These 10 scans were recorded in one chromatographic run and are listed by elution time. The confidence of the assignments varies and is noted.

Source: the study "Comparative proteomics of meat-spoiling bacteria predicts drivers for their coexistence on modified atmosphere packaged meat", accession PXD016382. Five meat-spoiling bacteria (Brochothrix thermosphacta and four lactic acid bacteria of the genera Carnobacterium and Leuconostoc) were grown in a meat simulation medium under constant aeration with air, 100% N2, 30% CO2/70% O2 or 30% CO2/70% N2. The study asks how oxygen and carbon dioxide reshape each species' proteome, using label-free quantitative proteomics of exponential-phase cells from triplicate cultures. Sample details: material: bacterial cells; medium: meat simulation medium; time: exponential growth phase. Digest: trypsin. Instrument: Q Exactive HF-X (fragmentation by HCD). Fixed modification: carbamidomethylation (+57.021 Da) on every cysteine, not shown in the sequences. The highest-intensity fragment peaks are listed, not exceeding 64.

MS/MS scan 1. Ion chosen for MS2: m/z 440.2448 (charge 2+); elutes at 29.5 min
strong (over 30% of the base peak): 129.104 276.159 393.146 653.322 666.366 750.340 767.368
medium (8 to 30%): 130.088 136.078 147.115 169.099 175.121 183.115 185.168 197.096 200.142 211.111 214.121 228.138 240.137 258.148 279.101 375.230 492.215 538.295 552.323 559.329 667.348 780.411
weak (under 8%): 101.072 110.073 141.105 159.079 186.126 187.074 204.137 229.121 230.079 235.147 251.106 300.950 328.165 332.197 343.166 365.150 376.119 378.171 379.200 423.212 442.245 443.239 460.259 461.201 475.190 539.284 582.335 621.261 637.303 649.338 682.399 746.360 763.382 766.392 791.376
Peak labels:
- y(5), 666.366
- y(6), 780.411
- b(2), 214.121
- immonium Y, 136.078
- y(1), 175.121
- y(4), 552.323
- b(2)-17, 197.096
- y(6)-17, 763.382
- y(5)-17, 649.338
- b(3), 328.165
- a(2), 186.126
Suggested sequence: VNNLYTR
Certainty: low

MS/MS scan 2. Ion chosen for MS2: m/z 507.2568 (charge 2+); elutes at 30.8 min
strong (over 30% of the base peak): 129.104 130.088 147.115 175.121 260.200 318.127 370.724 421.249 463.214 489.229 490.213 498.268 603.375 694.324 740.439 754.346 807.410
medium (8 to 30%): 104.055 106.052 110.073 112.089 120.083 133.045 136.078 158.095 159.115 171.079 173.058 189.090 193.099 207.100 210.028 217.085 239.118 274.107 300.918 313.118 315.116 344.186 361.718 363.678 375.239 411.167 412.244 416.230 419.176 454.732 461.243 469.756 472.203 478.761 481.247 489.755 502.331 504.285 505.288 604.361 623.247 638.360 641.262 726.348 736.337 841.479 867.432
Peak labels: no assignments
Suggested sequence: none found

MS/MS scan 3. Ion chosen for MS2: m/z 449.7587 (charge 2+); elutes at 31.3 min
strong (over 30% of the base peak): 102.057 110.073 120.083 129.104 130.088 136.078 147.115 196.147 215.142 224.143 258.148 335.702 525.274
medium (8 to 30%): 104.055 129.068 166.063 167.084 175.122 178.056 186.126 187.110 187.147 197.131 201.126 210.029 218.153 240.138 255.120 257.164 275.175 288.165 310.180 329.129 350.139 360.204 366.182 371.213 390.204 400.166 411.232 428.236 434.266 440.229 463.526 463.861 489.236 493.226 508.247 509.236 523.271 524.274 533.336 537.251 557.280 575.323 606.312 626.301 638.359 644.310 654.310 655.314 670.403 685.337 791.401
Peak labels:
- y(1)-18, 129.104
- immonium H, 110.073
- y(1), 147.115
- y(1)-17, 130.088
- y(6)^2, 335.702
- a(2), 201.126
- b(3), 366.182
- y(5), 533.336
- y(4), 434.266
- y(6), 670.403
Suggested sequence: DIHVISSK
Certainty: moderate

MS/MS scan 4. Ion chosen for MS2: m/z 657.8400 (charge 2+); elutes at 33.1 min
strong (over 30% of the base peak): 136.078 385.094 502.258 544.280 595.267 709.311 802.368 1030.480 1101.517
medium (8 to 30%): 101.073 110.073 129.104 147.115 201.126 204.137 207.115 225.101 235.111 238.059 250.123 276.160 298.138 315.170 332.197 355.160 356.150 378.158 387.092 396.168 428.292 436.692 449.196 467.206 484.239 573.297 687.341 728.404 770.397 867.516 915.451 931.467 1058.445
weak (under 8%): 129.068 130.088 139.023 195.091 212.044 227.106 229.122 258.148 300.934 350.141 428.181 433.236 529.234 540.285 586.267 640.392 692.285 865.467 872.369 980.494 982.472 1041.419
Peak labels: no assignments
Suggested sequence: unassigned

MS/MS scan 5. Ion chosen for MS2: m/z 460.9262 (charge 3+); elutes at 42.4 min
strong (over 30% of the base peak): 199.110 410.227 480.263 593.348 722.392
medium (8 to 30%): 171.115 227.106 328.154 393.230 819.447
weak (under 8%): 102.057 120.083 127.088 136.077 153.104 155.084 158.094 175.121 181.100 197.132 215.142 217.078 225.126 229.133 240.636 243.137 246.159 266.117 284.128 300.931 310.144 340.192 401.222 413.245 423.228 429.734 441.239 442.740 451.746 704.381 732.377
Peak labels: no assignments
Suggested sequence: unidentified

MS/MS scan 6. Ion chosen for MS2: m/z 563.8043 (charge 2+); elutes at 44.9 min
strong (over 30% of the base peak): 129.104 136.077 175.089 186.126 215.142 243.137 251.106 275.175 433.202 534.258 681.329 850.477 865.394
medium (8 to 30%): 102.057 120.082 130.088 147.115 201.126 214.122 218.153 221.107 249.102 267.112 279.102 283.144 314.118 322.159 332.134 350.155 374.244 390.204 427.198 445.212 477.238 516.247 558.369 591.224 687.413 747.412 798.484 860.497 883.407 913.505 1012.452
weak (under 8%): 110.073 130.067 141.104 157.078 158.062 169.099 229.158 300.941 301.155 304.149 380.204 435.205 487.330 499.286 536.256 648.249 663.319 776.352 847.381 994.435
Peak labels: no assignments
Suggested sequence: no confident match

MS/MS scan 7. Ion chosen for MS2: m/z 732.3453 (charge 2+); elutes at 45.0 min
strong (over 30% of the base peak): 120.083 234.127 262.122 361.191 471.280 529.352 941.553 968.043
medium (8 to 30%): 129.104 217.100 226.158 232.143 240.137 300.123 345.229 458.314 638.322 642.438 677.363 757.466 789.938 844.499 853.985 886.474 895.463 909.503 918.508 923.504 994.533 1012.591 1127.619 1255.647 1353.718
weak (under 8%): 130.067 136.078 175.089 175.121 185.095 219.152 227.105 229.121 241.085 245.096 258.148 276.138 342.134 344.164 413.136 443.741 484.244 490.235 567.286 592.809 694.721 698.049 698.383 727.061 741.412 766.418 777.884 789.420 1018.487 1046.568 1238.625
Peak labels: no assignments
Suggested sequence: unassigned

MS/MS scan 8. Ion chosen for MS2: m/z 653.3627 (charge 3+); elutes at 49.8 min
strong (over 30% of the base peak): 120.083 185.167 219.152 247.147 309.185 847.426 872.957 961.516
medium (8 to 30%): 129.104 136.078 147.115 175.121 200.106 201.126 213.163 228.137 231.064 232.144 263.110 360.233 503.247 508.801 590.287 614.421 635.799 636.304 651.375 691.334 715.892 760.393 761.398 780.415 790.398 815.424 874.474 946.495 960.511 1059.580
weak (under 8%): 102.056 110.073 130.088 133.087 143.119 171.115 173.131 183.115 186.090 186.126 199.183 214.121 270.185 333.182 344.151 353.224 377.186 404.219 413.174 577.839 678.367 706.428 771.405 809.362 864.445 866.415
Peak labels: no assignments
Suggested sequence: unidentified

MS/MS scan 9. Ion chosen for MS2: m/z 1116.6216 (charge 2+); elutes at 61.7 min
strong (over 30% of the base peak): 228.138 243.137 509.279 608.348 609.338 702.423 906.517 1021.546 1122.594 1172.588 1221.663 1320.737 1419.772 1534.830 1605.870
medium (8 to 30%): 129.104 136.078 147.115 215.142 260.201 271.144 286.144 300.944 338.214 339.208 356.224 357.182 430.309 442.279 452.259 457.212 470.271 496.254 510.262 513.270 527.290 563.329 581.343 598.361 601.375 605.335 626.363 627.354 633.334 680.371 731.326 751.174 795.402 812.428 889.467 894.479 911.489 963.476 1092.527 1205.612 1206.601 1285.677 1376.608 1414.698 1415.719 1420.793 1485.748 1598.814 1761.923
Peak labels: no assignments
Suggested sequence: no reliable match

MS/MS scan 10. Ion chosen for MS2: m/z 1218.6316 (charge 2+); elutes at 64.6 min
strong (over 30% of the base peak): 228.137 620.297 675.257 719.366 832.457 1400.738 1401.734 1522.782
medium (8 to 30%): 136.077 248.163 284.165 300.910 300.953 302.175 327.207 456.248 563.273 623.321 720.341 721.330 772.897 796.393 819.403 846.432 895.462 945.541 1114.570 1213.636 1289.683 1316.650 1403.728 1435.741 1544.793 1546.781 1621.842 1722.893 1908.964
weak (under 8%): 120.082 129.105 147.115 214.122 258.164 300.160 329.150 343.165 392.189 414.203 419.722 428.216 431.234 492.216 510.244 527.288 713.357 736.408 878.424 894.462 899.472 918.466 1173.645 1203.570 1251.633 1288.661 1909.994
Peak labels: no assignments
Suggested sequence: no peptide assigned